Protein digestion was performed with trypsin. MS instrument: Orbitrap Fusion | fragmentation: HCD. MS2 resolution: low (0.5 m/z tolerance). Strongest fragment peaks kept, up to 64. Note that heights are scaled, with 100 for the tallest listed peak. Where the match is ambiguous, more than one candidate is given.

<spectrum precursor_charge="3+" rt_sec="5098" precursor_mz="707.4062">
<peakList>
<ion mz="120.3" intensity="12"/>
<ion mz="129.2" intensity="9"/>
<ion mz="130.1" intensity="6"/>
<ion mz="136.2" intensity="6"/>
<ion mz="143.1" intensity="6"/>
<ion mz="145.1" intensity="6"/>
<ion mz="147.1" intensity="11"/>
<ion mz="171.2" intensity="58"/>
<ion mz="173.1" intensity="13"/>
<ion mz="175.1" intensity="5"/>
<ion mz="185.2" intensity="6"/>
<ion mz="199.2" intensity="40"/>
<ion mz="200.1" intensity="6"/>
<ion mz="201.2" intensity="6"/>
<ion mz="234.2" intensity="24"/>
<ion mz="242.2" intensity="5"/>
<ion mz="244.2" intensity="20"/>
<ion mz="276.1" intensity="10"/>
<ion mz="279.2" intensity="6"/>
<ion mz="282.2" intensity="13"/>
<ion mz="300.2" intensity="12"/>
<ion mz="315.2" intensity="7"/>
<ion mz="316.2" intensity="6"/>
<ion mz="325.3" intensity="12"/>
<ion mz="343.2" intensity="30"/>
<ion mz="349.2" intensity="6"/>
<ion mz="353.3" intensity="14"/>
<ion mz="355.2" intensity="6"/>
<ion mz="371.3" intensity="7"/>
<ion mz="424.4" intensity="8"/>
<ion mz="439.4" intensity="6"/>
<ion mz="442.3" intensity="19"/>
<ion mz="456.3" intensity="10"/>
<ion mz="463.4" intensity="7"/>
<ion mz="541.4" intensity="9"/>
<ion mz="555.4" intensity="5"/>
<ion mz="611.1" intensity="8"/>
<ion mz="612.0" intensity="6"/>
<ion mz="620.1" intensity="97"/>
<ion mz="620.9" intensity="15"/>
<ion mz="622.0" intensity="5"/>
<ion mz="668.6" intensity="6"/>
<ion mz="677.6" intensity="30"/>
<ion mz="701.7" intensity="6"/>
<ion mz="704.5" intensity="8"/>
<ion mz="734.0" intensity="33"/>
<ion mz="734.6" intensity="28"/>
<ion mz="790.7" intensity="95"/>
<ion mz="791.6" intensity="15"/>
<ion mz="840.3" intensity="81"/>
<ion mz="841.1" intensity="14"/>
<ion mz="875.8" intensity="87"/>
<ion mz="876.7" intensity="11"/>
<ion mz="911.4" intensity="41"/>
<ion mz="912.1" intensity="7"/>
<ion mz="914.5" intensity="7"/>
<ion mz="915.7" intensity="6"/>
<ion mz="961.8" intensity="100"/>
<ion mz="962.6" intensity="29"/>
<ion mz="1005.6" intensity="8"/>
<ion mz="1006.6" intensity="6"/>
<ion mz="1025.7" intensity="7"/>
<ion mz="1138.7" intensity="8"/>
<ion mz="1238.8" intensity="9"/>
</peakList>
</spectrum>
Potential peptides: {"VVTAAVILDPARPIAGLNDSK": "confident, 99%"}
Modifications: none | Calculated mass: 2119.2001 Da | Error: -1.6 ppm | Bond coverage: 14 of 20 | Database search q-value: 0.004
Peak assignments:
961.8 y19²⁺
620.1 y12²⁺
790.7 y15²⁺
875.8 y17²⁺
840.3 y16²⁺
171.2 a2
911.4 y18²⁺
199.2 b2
734.0 y14²⁺
677.6 y13²⁺
234.2 y2
442.3 b5
282.2 b3-H2O
300.2 b3
147.1 y1
129.2 y1-H2O
541.4 b6
1238.8 y12
611.1 y12-H2O²⁺
424.4 b5-H2O
704.5 y7
914.5 y9
463.4 y4
371.3 b4
701.7 p-H2O³⁺
349.2 y3
175.1 y3²⁺